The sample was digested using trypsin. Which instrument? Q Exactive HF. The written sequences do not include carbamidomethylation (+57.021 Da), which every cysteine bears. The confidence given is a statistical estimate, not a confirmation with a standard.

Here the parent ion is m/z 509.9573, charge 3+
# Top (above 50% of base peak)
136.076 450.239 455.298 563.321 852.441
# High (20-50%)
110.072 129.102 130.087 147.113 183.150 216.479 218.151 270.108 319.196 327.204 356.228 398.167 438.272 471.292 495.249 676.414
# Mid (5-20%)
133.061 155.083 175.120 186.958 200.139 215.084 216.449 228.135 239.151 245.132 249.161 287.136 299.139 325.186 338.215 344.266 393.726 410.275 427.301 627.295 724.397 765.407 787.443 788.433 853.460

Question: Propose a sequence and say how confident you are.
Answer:
1. KQVVPGDQLIMTAK - near certain, 99%

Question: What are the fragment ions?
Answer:
455.298	b4
563.321	y5
450.239	y4
129.102	y1-H2O
270.108	int(PGD)
319.196	y3
676.414	y6
147.113	y1
398.167	int(PGDQ)
218.151	y2
327.204	int(QVV)
438.272	b4-NH3
130.087	y1-NH3
356.228	b3
787.443	y7-NH3
724.397	b7
427.301	a4
200.139	y2-H2O
228.135	int(QV)
338.215	b3-H2O
155.083	int(PG)
245.132	int(IM)
393.726	y7-H2O++
239.151	b2-H2O

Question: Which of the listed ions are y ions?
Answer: y1, y2, y3, y4, y5 and y6.

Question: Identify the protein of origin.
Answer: 3-hydroxyacyl-[acyl-carrier-protein] dehydratase FabZ (fabZ, A0AAX1K2D6), residues 94 to 107.

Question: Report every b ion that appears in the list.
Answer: b3, b4 and b7.